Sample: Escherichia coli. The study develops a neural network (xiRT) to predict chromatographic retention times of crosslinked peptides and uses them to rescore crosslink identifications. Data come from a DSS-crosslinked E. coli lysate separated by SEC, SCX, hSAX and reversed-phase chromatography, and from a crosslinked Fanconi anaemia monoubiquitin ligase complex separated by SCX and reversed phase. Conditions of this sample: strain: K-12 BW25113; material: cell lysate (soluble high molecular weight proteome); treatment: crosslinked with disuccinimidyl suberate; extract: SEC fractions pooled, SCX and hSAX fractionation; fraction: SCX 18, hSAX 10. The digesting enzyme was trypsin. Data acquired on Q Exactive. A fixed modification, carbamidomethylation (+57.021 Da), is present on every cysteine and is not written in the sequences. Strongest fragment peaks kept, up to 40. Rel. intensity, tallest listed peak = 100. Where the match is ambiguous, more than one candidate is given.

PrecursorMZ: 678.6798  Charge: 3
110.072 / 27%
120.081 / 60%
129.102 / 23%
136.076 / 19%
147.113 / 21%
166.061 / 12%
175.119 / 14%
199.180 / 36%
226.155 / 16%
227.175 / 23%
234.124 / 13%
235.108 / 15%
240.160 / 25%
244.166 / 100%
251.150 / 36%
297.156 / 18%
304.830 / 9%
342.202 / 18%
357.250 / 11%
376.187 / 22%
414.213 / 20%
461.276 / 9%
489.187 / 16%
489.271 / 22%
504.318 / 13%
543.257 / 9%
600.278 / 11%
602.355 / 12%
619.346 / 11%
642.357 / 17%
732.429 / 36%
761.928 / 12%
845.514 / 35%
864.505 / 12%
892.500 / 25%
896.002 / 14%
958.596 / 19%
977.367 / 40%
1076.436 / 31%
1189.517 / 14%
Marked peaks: 110.07 (imm(H)), 120.08 (imm(F)), 129.10 (y(1)-H2O), 136.08 (imm(Y)), 147.11 (y(1)), 199.18 (int(IL-CO)), 226.16 (y(2)-H2O), 227.18 (int(IL)), 244.17 (y(2)), 251.15 (b(2)), 342.20 (int(LLD)), 357.25 (y(3)), 376.19 (int(LDF)), 414.21 (b(3)), 489.19 (b(8)++), 489.27 (int(LLDF)), 504.32 (y(4)), 543.26 (b(4)), 600.28 (b(5)), 619.35 (y(5)), 732.43 (y(6)), 845.51 (y(7)), 958.60 (y(8)), 977.37 (b(8)), 1076.44 (b(9)), 1189.52 (b(10))
Rank 1: IHYEGM(ox)DDVILLDFLPK
Reliability: almost certain, 99%
PTMs: oxidation on M6
Monoisotopic mass: 2033.0180 Da
Precursor error: -0.2 ppm
Explained intensity: 77%
Cleavages seen: 13 of 16
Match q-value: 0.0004
Organism: Escherichia coli
Neutral mass: 2033.018 Da